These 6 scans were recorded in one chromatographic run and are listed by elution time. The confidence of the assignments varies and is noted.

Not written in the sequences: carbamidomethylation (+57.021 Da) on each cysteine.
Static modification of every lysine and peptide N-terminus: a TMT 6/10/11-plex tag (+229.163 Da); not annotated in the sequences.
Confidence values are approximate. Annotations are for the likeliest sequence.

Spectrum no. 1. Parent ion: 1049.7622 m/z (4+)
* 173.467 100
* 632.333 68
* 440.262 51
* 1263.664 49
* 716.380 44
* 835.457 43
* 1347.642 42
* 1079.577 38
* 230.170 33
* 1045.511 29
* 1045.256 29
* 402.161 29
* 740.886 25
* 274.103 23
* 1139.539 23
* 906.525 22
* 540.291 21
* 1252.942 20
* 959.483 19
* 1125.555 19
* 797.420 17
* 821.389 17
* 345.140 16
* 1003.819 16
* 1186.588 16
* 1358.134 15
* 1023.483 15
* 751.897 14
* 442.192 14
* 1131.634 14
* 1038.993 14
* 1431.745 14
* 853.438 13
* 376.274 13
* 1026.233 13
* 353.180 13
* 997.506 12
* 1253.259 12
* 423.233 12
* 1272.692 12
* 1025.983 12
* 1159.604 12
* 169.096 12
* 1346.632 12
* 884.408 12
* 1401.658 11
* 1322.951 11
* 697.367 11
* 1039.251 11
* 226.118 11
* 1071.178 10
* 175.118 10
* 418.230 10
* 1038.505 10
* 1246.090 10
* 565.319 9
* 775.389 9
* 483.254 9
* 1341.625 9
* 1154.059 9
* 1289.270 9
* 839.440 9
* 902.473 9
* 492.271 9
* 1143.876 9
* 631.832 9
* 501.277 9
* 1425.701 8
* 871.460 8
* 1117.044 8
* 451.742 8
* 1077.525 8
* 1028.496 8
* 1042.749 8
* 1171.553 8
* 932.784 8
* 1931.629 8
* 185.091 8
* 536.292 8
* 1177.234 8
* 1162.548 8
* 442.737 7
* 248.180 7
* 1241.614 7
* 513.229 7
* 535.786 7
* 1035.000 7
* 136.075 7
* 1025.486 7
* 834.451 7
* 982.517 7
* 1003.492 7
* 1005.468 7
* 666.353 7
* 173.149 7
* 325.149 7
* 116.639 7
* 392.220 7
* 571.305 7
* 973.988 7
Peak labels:
  175.118 y1 +R
  440.262 y4 +PPA
  666.353 y6 +PE
  1186.588 y11
  1139.539 y21^2
  1358.134 y26^2
  1401.658 y27^2 +S
  1125.555 y30^3 +TNK
  821.389 b7
  697.367 b10^2 +TNK
  740.886 b11^2 +S
  853.438 b14^2 +PGA
  959.483 b16^2 +PD
  775.389 b19^3 +SYR
  1003.819 b26^3
  1177.234 b31^3
  423.233 y4-NH3
  1154.059 b19-NH3^2
  1045.256 p-NH3^4
  226.118 PGA internal
  274.103 GDT internal
  136.075 imm. Y
  230.170 intact tag
  1045.511 p-NH3^4 iso1
Peptide candidates:
  TGSSSGDTNKSPGAPDSYRPASSEVDNSFATPEPPAR picked at isotope +1	0.90
Backbone bonds with an ion: 10 of 36
Protein: Uncharacterized protein (CTHT_0025180, G0S5W6)
Location: 601-637

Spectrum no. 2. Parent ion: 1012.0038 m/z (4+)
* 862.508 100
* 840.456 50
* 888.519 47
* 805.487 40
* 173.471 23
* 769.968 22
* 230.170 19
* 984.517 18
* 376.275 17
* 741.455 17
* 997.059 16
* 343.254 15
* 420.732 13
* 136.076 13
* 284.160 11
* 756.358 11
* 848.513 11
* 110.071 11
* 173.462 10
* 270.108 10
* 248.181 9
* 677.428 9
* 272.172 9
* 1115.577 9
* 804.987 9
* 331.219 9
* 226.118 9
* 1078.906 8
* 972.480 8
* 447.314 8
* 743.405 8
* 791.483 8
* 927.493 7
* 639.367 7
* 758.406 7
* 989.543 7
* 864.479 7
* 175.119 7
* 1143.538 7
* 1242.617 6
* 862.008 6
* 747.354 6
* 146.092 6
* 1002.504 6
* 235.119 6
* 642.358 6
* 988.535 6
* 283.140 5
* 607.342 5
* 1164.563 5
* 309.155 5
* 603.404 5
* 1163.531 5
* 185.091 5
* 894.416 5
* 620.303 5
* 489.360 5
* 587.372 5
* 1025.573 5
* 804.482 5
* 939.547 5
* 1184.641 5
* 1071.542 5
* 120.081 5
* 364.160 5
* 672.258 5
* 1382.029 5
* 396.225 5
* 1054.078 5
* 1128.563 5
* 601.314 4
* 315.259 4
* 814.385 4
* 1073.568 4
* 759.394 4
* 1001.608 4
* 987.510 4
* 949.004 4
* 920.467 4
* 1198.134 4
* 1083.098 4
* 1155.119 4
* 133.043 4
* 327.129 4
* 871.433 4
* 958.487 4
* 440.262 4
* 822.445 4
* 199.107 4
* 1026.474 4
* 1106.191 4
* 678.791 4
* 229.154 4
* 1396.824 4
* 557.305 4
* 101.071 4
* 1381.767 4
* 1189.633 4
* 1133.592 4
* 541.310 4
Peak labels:
  376.275 y1 +K
  447.314 y2 +A
  607.342 y3 +C
  888.519 y6 +PAL
  1001.608 y7 +I
  1396.824 y11
  331.219 b1 +T
  639.367 b4 +PPN
  864.479 b6 +PQ
  814.385 b13^2
  920.467 b15^2 +LV
  1143.538 b19^2
  101.071 imm. Q
  110.071 imm. H
  133.043 imm. C(cam)
  230.170 intact tag
Peptide candidates:
  TPPNPQPANNN[+0.9840]DHLVQ[+0.9840]SDDPEHPANLIPALCAK	0.20
  TPPNPQPAN[+0.9840]NNDHLVQ[+0.9840]SDDPEHPANLIPALCAK	0.20
  TPPNPQPANN[+0.9840]NDHLVQ[+0.9840]SDDPEHPANLIPALCAK	0.15
  TPPNPQPAN[+0.9840]NNDHLVQSDDPEHPANLIPALCAK picked at isotope +1	0.10
  something else	0.35

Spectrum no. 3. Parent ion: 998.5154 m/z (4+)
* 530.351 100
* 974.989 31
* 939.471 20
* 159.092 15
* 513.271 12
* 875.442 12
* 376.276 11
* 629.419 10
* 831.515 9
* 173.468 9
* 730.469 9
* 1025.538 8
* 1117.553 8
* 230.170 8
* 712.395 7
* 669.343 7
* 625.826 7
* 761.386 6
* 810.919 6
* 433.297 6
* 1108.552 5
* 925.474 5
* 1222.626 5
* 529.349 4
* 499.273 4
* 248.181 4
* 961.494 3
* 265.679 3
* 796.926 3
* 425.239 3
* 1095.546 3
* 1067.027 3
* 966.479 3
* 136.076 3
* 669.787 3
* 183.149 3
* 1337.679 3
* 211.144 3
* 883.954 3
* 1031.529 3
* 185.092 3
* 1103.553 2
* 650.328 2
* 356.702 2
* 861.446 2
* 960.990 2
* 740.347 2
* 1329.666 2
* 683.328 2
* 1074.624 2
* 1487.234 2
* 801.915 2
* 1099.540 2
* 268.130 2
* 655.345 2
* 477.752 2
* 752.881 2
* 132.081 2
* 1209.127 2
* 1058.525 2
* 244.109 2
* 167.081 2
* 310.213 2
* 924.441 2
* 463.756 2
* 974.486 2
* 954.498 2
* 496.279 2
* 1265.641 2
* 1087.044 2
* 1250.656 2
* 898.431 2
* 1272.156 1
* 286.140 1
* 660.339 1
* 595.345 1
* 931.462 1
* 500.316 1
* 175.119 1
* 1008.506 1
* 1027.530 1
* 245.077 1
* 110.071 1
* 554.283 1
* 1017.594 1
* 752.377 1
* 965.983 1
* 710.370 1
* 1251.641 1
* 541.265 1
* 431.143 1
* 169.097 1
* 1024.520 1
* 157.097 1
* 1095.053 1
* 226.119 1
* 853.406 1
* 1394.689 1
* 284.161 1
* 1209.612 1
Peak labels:
  376.276 y1 +K
  433.297 y2 +G
  530.351 y3 +P
  265.679 y3^2
  629.419 y4 +V
  730.469 y5 +T
  831.515 y6 +T
  1017.594 y7 +W
  1074.624 y8 +G
  500.316 b3 +GGR
  712.395 b5 +PN[+0.9840]
  356.702 b5^2
  954.498 b8 +GNA
  477.752 b8^2
  1025.538 b9 +A
  513.271 b9^2
  1250.656 b11 +PQ
  625.826 b11^2
  1337.679 b12 +S
  669.343 b12^2
  761.386 b14^2 +PS
  810.919 b15^2 +V
  875.442 b16^2 +E
  939.471 b17^2 +Q
  974.989 b18^2 +A
  1067.027 b20^2 +PS
  1117.553 b21^2 +T
  1222.626 b23^2 +PI
  1272.156 b24^2 +V
  1329.666 b25^2 +D
  1487.234 b28^2 +EEG
  1008.506 b9-NH3
  660.339 b12-H2O^2
  801.915 b15-H2O^2
  965.983 b18-H2O^2
  966.479 b18-NH3^2
  1058.525 b20-NH3^2
  1108.552 b21-H2O^2
  157.097 SP-CO internal
  167.081 SP-H2O internal
  169.097 AP internal
  183.149 PI-CO internal
  185.092 SP internal
  211.144 PI internal
  226.119 PQ internal
  244.109 GW internal
  245.077 DE internal
  268.130 PST-H2O internal
  284.161 PSV internal
  286.140 PST internal
  310.213 PIV internal
  425.239 PIVD internal
  431.143 DEEG internal
  496.279 PSTPI internal
  541.265 PSVEQ internal
  554.283 PIVDE internal
  595.345 PSTPIV internal
  683.328 PIVDEE internal
  159.092 imm. W
  230.170 intact tag
Peptide candidates:
  GGRPN[+0.9840]GNAAPQSPSVEQAPSTPIVDEEGWTTVPGK picked at isotope +1	0.90
Backbone bonds with an ion: 24 of 34
Protein: Translation initiation factor 4B-like protein (CTHT_0026950, G0S6U9)
Location: 480-514

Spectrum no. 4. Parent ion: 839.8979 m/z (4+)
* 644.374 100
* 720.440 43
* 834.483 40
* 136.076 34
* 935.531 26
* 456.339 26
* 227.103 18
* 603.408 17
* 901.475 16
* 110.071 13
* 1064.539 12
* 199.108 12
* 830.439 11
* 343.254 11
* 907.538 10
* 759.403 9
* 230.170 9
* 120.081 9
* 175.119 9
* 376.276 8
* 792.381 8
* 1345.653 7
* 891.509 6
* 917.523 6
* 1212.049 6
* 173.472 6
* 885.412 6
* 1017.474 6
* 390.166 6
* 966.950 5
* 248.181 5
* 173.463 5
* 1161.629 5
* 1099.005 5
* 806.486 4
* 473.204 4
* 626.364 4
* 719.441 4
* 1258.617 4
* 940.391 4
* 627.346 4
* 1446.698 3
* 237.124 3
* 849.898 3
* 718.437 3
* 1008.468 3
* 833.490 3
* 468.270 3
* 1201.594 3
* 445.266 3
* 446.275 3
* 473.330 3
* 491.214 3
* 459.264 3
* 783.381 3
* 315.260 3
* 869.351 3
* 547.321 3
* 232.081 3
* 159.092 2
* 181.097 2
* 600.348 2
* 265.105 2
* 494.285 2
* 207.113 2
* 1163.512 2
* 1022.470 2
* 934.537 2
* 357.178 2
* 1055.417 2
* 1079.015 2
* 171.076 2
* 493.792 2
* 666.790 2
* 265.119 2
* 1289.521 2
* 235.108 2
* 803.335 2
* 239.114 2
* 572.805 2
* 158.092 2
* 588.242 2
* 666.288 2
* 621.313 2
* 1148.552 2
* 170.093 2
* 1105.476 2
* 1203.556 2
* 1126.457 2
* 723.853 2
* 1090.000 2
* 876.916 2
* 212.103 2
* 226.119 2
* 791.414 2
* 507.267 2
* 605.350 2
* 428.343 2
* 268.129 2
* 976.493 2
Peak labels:
  175.119 y1 +R
  446.275 y4 +SAL
  547.321 y5 +T
  644.374 y6 +P
  759.403 y7 +D
  830.439 y8 +A
  901.475 y9 +A
  1064.539 y10 +Y
  1201.594 y11 +H
  1258.617 y12 +G
  1345.653 y13 +S
  1446.698 y14 +T
  723.853 y14^2
  792.381 y15^2 +H
  849.898 y16^2 +D
  885.412 y17^2 +A
  966.950 y18^2 +Y
  1017.474 y19^2 +T
  1099.005 y20^2 +Y
  1212.049 y22^2 +PE
  343.254 b1 +L
  456.339 b2 +L
  603.408 b3 +F
  718.437 b4 +N[+0.9840]
  158.092 y1-NH3
  626.364 y6-H2O
  627.346 y6-NH3
  783.381 y15-H2O^2
  1008.468 y19-H2O^2
  1090.000 y20-H2O^2
  315.260 a1
  428.343 a2
  181.097 TP-H2O internal
  199.108 TP internal
  207.113 YA-CO internal
  227.103 PE internal
  235.108 YA internal
  237.124 YT-CO internal
  239.114 HT internal
  265.119 YT internal
  357.178 PTSA internal
  390.166 PEY internal
  491.214 LFN[+0.9840]N[+0.9840] internal
  110.071 imm. H
  120.081 imm. F
  136.076 imm. Y
  230.170 intact tag
Peptide candidates:
  LLFN[+0.9840]N[+0.9840]TPEYTYADHTSGHYAADPTSALR	0.65
  LLFN[+0.9840]NTPEYTYADHTSGHYAADPTSALR picked at isotope +1	0.30
Protein: chitin synthase (CTHT_0030060, G0S3N8)
Location: 875-902

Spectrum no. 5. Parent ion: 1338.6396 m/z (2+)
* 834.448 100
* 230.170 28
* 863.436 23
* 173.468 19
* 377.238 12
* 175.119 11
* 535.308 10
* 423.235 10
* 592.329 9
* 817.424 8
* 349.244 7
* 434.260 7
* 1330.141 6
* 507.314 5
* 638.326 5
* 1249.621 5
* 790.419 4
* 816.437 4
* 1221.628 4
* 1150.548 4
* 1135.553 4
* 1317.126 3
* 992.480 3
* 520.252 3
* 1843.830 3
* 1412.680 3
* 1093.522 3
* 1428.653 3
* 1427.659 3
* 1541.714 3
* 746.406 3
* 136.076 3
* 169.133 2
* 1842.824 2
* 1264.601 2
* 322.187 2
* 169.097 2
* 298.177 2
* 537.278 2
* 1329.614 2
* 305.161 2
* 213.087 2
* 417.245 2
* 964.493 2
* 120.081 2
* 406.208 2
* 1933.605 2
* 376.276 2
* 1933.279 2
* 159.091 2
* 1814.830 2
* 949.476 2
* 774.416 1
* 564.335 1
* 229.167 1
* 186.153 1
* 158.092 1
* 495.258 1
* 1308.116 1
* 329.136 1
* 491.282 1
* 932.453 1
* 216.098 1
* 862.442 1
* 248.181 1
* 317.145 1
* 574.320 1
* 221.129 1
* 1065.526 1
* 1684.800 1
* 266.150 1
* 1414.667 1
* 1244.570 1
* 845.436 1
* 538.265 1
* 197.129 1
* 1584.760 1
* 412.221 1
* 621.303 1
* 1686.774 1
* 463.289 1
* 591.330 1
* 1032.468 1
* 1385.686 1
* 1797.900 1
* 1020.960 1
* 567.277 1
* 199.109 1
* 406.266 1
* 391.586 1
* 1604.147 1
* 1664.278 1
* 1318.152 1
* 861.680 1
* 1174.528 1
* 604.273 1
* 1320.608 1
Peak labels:
  175.119 y1 +R
  322.187 y2 +F
  423.235 y3 +T
  537.278 y4 +N
  638.326 y5 +T
  834.448 y7 +PV
  949.476 y8 +D
  1135.553 y9 +W
  1264.601 y10 +E
  1427.659 y11 +Y
  1684.800 y14 +TGV
  377.238 b1 +F
  434.260 b2 +G
  535.308 b3 +T
  592.329 b4 +G
  746.406 b6 +PG
  158.092 y1-NH3
  305.161 y2-NH3
  406.208 y3-NH3
  520.252 y4-NH3
  621.303 y5-NH3
  816.437 y7-H2O
  817.424 y7-NH3
  932.453 y8-NH3
  1032.468 y18-H2O^2
  574.320 b4-H2O
  349.244 a1
  406.266 a2
  507.314 a3
  564.335 a4
  169.133 PV-CO internal
  197.129 PV internal
  213.087 DP internal
  216.098 TN internal
  298.177 PVT internal
  317.145 TNT internal
  412.221 PVTN internal
  120.081 imm. F
  136.076 imm. Y
  159.091 imm. W
  230.170 intact tag
  1428.653 y11 iso1
Peptide candidates:
  FGTGPGNETGVYEWDPVTNTFR picked at isotope +3	0.55
  FGTGPGN[+0.9840]ETGVYEWDPVTNTFR picked at isotope +2	0.40
Protein: Glyoxal oxidase-like protein (CTHT_0053960, G0SBL0)
Location: 638-659

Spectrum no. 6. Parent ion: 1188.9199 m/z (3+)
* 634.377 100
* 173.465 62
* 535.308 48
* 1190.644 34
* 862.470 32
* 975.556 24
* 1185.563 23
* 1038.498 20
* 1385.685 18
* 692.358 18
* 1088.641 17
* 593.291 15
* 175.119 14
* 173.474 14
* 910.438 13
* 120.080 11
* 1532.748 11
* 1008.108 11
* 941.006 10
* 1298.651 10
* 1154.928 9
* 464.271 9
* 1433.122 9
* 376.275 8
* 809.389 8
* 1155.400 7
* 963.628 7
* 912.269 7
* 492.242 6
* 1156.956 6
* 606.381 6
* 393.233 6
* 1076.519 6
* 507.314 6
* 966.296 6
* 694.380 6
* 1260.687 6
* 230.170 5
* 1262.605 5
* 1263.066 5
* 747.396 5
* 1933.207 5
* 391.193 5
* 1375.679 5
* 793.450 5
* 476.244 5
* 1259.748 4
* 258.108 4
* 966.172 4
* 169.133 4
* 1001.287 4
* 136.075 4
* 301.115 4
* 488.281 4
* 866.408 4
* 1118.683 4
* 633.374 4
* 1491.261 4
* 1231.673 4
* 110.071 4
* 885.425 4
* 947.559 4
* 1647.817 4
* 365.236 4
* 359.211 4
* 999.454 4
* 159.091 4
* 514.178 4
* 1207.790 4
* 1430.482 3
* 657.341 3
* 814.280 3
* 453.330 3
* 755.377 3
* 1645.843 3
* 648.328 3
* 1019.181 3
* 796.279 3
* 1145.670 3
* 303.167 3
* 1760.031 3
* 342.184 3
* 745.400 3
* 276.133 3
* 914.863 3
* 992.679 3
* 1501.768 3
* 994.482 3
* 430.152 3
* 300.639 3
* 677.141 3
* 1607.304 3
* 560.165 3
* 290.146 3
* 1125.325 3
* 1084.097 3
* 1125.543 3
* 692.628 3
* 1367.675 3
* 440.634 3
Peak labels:
  175.119 y1 +R
  290.146 y2 +D
  391.193 y3 +T
  492.242 y4 +T
  593.291 y5 +T
  692.358 y6 +V
  862.470 b6
  975.556 b7 +I
  1088.641 b8 +I
  1145.670 b9 +G
  1260.687 b10 +D
  947.559 a7
  120.080 imm. F
  230.170 intact tag
Peptide candidates:
  FAAVPM[+15.9949]IIGDQEDEGTLFSLFQTN[+0.9840]VTTTDR picked at isotope +2	0.55
  FAAVPM[+15.9949]IIGDQ[+0.9840]EDEGTLFSLFQTNVTTTDR picked at isotope +2	0.20
  FAAVPM[+15.9949]IIGDQEDEGTLFSLFQTNVTTTDR picked at isotope +3	0.05
  FAAVPM[+15.9949]IIGDQEDEGTLFSLFQ[+0.9840]TNVTTTDR picked at isotope +2	0.05
Protein: Carboxylic ester hydrolase (CTHT_0020750, G0S3E7)
Location: 358-387

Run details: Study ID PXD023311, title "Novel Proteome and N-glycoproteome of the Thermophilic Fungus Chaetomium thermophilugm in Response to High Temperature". Organism(s): Thermochaetoides thermophila. Sample conditions: strain: CGMCC 3.17990; material: mycelium; medium: CCM medium; time: 3 days growth; temperature: 30, 50 and 55 °C mixed in one TMT set; fraction: 4. Proteins were subjected to digestion with trypsin. MS instrument: Q Exactive Plus | fragmentation: HCD.